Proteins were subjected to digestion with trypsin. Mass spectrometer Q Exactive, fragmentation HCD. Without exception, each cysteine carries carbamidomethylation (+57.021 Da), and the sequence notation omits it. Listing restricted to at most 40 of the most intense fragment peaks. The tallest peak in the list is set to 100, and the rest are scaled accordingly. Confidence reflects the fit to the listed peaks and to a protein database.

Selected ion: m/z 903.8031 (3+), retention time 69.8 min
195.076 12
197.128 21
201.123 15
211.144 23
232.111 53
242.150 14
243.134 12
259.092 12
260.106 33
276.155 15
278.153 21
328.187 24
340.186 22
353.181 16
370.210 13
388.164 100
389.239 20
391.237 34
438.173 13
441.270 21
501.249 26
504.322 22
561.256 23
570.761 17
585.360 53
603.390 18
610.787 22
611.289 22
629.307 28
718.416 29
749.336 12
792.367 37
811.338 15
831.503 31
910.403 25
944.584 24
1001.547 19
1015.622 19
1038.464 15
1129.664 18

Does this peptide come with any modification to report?
No.

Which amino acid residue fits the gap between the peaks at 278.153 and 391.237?
Subtraction gives 113.084, which matches the residue mass of leucine or isoleucine (L/I) (113.084).

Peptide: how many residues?
Its length is 24 residues.

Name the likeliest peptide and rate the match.
CVQIQYPIETGSGFNALIDVLLMK
Assignment confidence: 99%
Competing matches: -

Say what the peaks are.
278.153 → y2+
391.237 → y3+
504.322 → y4+
603.390 → y5+
718.416 → y6+
831.503 → y7+
944.584 → y8+
1015.622 → y9+
1129.664 → y10+
260.106 → b2+
388.164 → b3+
501.249 → b4+
629.307 → b5+
792.367 → b6+
232.111 → a2+
211.144 → int. PI
242.150 → int. QI
243.134 → int. IE
328.187 → int. IDV
340.186 → int. PIE
370.210 → int. QIQ
441.270 → int. LIDV

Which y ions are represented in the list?
y2, y3, y4, y5, y6, y7, y8, y9 and y10.